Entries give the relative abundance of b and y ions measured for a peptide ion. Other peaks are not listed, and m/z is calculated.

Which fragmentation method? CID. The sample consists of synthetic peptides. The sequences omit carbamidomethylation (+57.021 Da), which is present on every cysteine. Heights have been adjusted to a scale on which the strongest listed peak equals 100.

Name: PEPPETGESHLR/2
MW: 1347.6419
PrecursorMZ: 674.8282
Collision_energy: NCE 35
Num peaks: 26
227.103 1 b2
288.203 1 y2
324.155 1 b3
349.683 1 y6^2
400.206 1 y7^2
421.208 1 b4
425.262 1 y3
512.294 1 y4
513.254 1 y9^2
531.230 1 b10^2
550.251 1 b5
561.781 100 y10^2
626.302 1 y11^2
641.337 1 y5
651.298 1 b6
698.358 1 y6
708.320 1 b7
799.406 1 y7
837.362 1 b8
924.395 1 b9
928.448 1 y8
1025.501 2 y9
1061.453 1 b10
1122.554 5 y10
1174.537 1 b11
1251.596 1 y11

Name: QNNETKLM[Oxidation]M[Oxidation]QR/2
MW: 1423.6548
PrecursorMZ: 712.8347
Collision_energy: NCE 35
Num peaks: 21
243.109 14 b2
303.178 16 y2
355.670 6 y5^2
357.152 7 b3
414.714 2 b7^2
419.717 7 y6^2
450.213 31 y3
470.241 37 y7^2
486.194 20 b4
587.242 27 b5
597.248 100 y4
625.779 36 b10^2
648.805 100 y10^2
828.421 19 b7
838.427 46 y6
939.475 66 y7
975.456 18 b8
1068.518 18 y8
1122.492 2 b9
1182.561 7 y9
1250.550 6 b10

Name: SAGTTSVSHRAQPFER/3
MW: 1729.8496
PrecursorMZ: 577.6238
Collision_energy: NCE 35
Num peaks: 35
175.119 1 y1
216.098 1 b3
226.119 1 y3^2
304.162 1 y2
317.146 3 b4
374.193 1 y6^2
414.696 1 b9^2
418.193 1 b5
451.230 1 y3
452.243 4 y7^2
492.746 7 b10^2
505.225 1 b6
520.773 6 y8^2
528.265 3 b11^2
564.289 23 y9^2
592.294 3 b12^2
604.294 1 b7
613.823 14 y10^2
640.821 1 b13^2
657.339 36 y11^2
676.341 2 y5
691.326 1 b8
707.863 60 y12^2
714.355 1 b14^2
747.378 2 y6
758.387 16 y13^2
778.876 13 b15^2
786.898 100 y14^2
822.416 2 y15^2
828.385 1 b9
903.480 1 y7
984.486 2 b10
1040.538 1 y8
1055.523 1 b11
1183.581 1 b12

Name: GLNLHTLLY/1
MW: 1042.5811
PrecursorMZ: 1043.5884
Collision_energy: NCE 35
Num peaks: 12
295.165 1 y2
398.240 1 b4
408.249 1 y3
509.297 1 y4
535.299 8 b5
636.346 15 b6
646.356 6 y5
749.430 45 b7
759.440 1 y6
862.515 100 b8
873.483 1 y7
986.567 1 y8

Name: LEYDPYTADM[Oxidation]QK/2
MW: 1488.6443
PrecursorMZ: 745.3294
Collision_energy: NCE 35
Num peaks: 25
243.134 14 b2
275.171 1 y2
355.163 1 y6^2
406.197 5 b3
422.207 5 y3
485.221 27 y8^2
521.224 26 b4
537.234 11 y4
542.734 2 y9^2
608.271 13 y5
618.277 2 b5
624.266 27 y10^2
688.787 3 y11^2
709.319 17 y6
781.340 10 b6
872.382 6 y7
882.388 8 b7
953.425 9 b8
969.435 100 y8
1068.452 5 b9
1084.462 29 y9
1215.487 2 b10
1247.525 32 y10
1343.546 2 b11
1376.568 1 y11

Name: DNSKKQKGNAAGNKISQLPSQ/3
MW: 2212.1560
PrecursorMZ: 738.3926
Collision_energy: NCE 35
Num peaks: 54
223.106 1 b4^2
230.077 1 b2
234.108 1 y2
287.153 1 b5^2
317.109 1 b3
331.161 15 y3
351.182 1 b6^2
415.230 1 b7^2
443.741 1 b8^2
444.245 4 y4
445.204 1 b4
500.762 1 b9^2
536.281 2 b10^2
536.293 2 y10^2
571.799 5 b11^2
571.812 5 y11^2
572.304 5 y5
573.299 1 b5
600.310 1 b12^2
607.330 1 y12^2
657.331 2 b13^2
659.336 1 y6
664.352 1 y13^2
701.358 1 b6
721.379 4 b14^2
756.910 1 y15^2
772.420 1 y7
777.921 5 b15^2
820.939 1 y16^2
821.437 3 b16^2
829.453 1 b7
884.987 9 y17^2
885.466 15 b17^2
886.474 2 b8
900.515 1 y8
942.008 100 b18^2
949.034 1 y18^2
990.535 2 b19^2
1000.517 1 b9
1014.558 1 y9
1034.051 11 b20^2
1049.572 1 y20^2
1071.554 3 b10
1071.579 3 y10
1142.591 2 b11
1142.616 2 y11
1199.613 1 b12
1213.654 1 y12
1313.656 1 b13
1327.696 1 y13
1384.718 1 y14
1441.751 1 b14
1554.835 1 b15
1641.867 1 b16

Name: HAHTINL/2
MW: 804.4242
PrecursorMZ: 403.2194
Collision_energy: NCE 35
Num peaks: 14
132.102 1 y1
209.103 1 b2
224.109 1 b4^2
246.145 37 y2
280.651 3 b5^2
337.672 100 b6^2
346.162 6 b3
359.229 2 y3
447.210 3 b4
460.277 1 y4
560.294 51 b5
597.336 1 y5
668.373 1 y6
674.337 4 b6

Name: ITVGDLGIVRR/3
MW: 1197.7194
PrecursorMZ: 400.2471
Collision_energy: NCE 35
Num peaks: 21
166.114 1 y2^2
175.119 1 y1
215.139 15 b2
272.190 1 y4^2
300.701 1 y5^2
314.207 1 b3
331.220 1 y2
357.243 9 y6^2
371.229 1 b4
414.756 1 y7^2
430.288 1 y3
443.267 23 y8^2
486.256 1 b5
492.801 100 y9^2
543.325 32 y10^2
543.373 32 y4
599.340 1 b6
656.361 1 b7
713.478 1 y6
769.445 1 b8
828.505 1 y7